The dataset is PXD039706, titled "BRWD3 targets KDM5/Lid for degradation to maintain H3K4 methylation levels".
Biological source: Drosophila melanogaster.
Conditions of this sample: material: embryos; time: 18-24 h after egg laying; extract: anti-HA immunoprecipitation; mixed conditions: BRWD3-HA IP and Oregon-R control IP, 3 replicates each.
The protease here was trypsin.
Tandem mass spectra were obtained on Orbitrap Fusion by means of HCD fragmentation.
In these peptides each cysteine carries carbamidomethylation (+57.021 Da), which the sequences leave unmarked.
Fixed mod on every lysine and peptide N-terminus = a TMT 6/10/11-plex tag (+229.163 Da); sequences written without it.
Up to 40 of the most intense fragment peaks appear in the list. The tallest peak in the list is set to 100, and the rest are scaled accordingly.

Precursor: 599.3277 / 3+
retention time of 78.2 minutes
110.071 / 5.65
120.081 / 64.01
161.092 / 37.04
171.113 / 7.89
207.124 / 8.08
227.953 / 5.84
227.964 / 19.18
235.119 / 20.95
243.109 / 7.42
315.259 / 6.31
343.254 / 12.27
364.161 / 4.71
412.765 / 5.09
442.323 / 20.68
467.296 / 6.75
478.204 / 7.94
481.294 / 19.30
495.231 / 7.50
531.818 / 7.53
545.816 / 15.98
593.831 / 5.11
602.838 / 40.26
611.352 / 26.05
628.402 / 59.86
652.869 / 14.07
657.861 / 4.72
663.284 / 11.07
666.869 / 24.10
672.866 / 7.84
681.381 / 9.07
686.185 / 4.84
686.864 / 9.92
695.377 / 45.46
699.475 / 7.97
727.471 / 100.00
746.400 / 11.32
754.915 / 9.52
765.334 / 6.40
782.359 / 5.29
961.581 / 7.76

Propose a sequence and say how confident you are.
LVWVPHENQGFVAA
How sure: confident

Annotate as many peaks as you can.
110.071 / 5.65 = imm H
120.081 / 64.01 = imm F
161.092 / 37.04 = y2
171.113 / 7.89 = internal VA
207.124 / 8.08 = internal PH-CO
227.953 / 5.84 = none
227.964 / 19.18 = none
235.119 / 20.95 = internal PH
243.109 / 7.42 = internal NQ
315.259 / 6.31 = a1
343.254 / 12.27 = b1
364.161 / 4.71 = internal PHE
412.765 / 5.09 = none
442.323 / 20.68 = b2
467.296 / 6.75 = none
478.204 / 7.94 = internal PHEN
481.294 / 19.30 = b6 2+
495.231 / 7.50 = none
531.818 / 7.53 = none
545.816 / 15.98 = b7 2+
593.831 / 5.11 = b8-H2O 2+
602.838 / 40.26 = b8 2+
611.352 / 26.05 = none
628.402 / 59.86 = b3
652.869 / 14.07 = none
657.861 / 4.72 = b9-H2O 2+
663.284 / 11.07 = internal PHENQG
666.869 / 24.10 = b9 2+
672.866 / 7.84 = none
681.381 / 9.07 = none
686.185 / 4.84 = none
686.864 / 9.92 = b10-NH3 2+
695.377 / 45.46 = b10 2+
699.475 / 7.97 = a4
727.471 / 100.00 = b4
746.400 / 11.32 = none
754.915 / 9.52 = none
765.334 / 6.40 = none
782.359 / 5.29 = none
961.581 / 7.76 = b6

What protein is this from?
Myosin heavy chain, non-muscle (zip, Q99323), residues 82 to 95; it is shared, with other genes numbering 3.